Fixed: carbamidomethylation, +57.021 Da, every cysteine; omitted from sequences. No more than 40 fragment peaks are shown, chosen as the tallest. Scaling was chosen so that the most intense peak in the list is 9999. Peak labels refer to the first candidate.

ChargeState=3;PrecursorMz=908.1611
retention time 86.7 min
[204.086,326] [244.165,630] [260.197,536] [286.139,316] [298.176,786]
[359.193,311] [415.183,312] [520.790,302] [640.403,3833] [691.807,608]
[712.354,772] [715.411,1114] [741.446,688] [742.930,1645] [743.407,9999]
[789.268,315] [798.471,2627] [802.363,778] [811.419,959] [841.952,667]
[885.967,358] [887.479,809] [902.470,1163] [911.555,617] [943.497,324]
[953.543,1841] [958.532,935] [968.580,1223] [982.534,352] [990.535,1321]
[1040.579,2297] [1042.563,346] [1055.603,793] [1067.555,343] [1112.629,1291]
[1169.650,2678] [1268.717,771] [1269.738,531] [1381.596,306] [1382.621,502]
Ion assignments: 260.197 y2 | 286.139 PST internal | 298.176 PIS internal | 415.183 PSTE internal | 520.790 b10++ | 640.403 y6 | 715.411 a7 | 741.446 y7 | 743.407 b7 | 798.471 y8 | 841.952 y18++ | 911.555 y9 | 953.543 b9 | 968.580 y10 | 990.535 y21++ | 1040.579 b10 | 1055.603 y11 | 1112.629 y12 | 1169.650 y13 | 1268.717 y14
Call: SSRGELIPISPSTEVGGSGIGTPPSVLK (very likely)
Modifications: none | Explained intensity: 73% | Bonds covered: 13 of 27 | Protein match: Myb-related protein B (MYBL2, P10244) | Organism: Homo sapiens | Precursor neutral mass: 2721.461 Da

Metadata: The sample was prepared from Homo sapiens. The sample: strain: U2OS; treatment: hydroxyurea; time: 24 h; extract: His10-SUMO-2 conjugate purification (denaturing). Protein digestion was performed with trypsin. These are HCD spectra.